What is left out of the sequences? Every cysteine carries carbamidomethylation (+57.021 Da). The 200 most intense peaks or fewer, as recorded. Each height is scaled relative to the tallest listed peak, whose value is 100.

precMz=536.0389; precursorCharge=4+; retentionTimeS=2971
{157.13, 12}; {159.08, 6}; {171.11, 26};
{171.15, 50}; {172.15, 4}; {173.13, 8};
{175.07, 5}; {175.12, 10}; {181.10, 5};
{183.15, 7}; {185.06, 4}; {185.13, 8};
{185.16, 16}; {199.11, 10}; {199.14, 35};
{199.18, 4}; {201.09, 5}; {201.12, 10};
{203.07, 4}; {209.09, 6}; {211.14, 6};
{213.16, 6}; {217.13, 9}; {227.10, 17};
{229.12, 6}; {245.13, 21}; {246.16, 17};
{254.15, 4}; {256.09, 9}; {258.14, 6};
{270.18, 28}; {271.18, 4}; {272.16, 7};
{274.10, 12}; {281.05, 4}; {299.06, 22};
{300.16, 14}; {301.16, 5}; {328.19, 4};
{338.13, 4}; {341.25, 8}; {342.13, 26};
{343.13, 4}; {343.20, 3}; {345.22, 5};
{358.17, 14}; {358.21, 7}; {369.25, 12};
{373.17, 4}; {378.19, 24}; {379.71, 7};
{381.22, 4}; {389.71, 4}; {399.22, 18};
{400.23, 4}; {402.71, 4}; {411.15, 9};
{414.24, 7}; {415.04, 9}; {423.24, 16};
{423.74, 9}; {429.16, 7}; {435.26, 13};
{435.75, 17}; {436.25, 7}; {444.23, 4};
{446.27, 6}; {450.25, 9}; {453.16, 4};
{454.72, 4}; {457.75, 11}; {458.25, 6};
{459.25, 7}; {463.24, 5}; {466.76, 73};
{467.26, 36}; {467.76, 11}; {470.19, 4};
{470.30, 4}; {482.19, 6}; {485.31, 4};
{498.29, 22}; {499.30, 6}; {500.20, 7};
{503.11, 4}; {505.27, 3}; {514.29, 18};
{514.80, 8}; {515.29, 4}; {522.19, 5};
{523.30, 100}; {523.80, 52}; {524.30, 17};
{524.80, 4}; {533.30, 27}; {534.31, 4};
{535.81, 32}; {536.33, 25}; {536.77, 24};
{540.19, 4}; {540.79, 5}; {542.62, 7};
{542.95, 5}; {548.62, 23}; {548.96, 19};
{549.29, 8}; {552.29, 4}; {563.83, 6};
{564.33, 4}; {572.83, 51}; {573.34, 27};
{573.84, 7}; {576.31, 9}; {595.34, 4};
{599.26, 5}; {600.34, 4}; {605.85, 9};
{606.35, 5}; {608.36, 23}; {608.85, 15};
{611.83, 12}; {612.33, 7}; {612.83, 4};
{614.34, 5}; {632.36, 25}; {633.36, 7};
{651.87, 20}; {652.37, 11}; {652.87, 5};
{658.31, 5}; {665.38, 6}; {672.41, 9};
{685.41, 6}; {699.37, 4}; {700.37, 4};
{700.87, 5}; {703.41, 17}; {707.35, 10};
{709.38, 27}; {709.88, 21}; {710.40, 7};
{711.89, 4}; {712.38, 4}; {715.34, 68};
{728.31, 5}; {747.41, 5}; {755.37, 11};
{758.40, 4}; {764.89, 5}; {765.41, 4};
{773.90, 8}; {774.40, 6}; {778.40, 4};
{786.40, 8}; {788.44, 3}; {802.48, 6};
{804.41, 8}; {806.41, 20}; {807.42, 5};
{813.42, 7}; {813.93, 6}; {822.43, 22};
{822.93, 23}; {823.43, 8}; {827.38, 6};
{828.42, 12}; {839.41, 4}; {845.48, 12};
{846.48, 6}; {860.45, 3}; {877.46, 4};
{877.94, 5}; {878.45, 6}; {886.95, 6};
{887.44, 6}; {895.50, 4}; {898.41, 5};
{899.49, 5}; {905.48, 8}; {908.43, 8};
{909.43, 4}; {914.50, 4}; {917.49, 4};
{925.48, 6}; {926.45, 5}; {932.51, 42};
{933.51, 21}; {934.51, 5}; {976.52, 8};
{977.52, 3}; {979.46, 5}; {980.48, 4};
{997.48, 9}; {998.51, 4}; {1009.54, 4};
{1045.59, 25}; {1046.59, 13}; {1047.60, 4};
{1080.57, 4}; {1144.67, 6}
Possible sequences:
#1 VVAVEPEDSAVLSGRPPGPHK 0.99
Mods: none
Monoisotopic mass: 2140.1277 Da
Error: -0.5 ppm
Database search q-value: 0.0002
Observed mass: 2140.126 Da
Identified fragments: [(159.08, "int. SA"), (171.11, "int. VA"), (171.15, "a2"), (172.15, "a2 iso1"), (173.13, "int. LS-CO"), (175.07, "int. DS-CO"), (185.06, "int. DS-H2O"), (185.16, "int. VL-CO"), (199.11, "int. EP-CO"), (199.14, "b2"), (201.12, "int. LS"), (203.07, "int. DS"), (209.09, "int. EP-H2O"), (213.16, "int. VL"), (227.10, "int. EP"), (229.12, "int. VE"), (256.09, "int. DSA-H2O"), (258.14, "int. SAV"), (270.18, "b3"), (271.18, "b3 iso1"), (274.10, "int. DSA"), (300.16, "int. AVE"), (301.16, "int. SGR"), (341.25, "a4"), (342.13, "int. PED"), (343.13, "int. PED iso1"), (369.25, "b4"), (373.17, "int. DSAV"), (399.22, "int. VAVE"), (400.23, "int. VAVE iso1"), (414.24, "int. LSGR"), (423.24, "y8++"), (423.74, "y8++ iso1"), (429.16, "int. PEDS"), (457.75, "y9-H2O++"), (458.25, "y9-H2O++ iso1"), (466.76, "y9++"), (467.26, "y9++ iso1"), (467.76, "y9++ iso2"), (470.30, "a5"), (498.29, "b5"), (499.30, "b5 iso1"), (500.20, "int. PEDSA"), (514.29, "y10-H2O++"), (514.80, "y10-H2O++ iso1"), (515.29, "y10-H2O++ iso2"), (523.30, "y10++"), (523.80, "y10++ iso1"), (524.30, "y10++ iso2"), (524.80, "y10++ iso3"), (548.62, "y16+++"), (548.96, "y16+++ iso1"), (549.29, "y16+++ iso2"), (563.83, "y11-H2O++"), (564.33, "y11-H2O++ iso1"), (572.83, "y11++"), (573.34, "y11++ iso1"), (573.84, "y11++ iso2"), (595.34, "b6"), (608.36, "y12++"), (608.85, "y12++ iso1"), (651.87, "y13++"), (652.37, "y13++ iso1"), (652.87, "y13++ iso2"), (700.37, "y14-H2O++"), (700.87, "y14-NH3++"), (709.38, "y14++"), (709.88, "y14++ iso1"), (764.89, "y15-H2O++"), (773.90, "y15++"), (774.40, "y15++ iso1"), (813.42, "y16-H2O++"), (813.93, "y16-H2O++ iso1"), (822.43, "y16++"), (822.93, "y16++ iso1"), (823.43, "y16++ iso2"), (839.41, "b8"), (845.48, "y8"), (846.48, "y8 iso1"), (877.94, "y17-H2O++"), (878.45, "y17-H2O++ iso1"), (886.95, "y17++"), (908.43, "b9-H2O"), (909.43, "b9-H2O iso1"), (914.50, "y9-H2O"), (926.45, "b9"), (932.51, "y9"), (933.51, "y9 iso1"), (934.51, "y9 iso2"), (997.48, "b10"), (1045.59, "y10"), (1046.59, "y10 iso1"), (1047.60, "y10 iso2")]

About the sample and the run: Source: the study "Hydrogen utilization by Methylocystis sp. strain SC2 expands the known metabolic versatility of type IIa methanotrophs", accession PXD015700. The biological material was derived from Methylocystis hydrogenophila. Conditions of this sample: strain: SC2; material: cells. Proteolysis: trypsin. Mass spectrometer: Q Exactive.